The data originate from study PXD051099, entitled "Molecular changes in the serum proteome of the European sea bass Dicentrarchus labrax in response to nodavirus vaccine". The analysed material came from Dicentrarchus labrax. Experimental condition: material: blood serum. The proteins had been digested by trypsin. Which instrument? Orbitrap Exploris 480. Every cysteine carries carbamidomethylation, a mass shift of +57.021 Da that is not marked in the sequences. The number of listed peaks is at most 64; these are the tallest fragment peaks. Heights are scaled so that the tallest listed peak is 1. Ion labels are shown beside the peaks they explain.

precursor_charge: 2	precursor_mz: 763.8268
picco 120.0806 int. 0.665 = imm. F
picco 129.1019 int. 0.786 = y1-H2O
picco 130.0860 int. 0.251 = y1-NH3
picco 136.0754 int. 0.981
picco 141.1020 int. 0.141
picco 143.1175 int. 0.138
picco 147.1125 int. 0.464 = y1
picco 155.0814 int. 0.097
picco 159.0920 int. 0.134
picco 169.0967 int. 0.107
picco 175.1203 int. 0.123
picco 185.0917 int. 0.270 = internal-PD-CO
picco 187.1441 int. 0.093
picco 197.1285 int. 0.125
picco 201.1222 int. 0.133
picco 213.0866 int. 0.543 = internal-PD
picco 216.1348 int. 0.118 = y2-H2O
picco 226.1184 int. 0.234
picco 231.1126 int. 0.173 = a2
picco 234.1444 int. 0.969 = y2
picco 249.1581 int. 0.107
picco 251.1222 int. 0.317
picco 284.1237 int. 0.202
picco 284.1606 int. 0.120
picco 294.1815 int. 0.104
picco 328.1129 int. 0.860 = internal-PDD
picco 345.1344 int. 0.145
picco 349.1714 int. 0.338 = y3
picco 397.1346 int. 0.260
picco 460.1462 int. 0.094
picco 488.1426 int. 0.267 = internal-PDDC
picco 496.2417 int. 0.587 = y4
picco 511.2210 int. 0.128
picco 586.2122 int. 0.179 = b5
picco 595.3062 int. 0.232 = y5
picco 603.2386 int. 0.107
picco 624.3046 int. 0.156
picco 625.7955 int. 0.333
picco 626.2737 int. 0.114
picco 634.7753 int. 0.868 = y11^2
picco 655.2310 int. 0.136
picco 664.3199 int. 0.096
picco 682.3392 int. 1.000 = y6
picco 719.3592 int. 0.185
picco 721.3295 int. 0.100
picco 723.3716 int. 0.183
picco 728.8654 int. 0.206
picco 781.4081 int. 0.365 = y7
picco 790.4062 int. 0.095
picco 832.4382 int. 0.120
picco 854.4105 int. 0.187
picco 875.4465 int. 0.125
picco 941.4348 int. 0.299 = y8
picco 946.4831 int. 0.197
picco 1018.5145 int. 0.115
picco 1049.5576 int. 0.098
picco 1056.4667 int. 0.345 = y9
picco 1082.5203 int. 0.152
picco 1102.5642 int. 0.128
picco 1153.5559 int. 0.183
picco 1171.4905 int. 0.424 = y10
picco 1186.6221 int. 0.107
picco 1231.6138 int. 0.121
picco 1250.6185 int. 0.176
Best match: [Gln->pyro-Glu]-QFPDDCVSVFDSK - secure, 99%
Formula: C67H95N15O24S | Theoretical neutral mass: 1525.6395 Da | Matched intensity: 58% | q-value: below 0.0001 | Observed mass: 1525.639 Da | Order not shown by the fragments: Q1-F2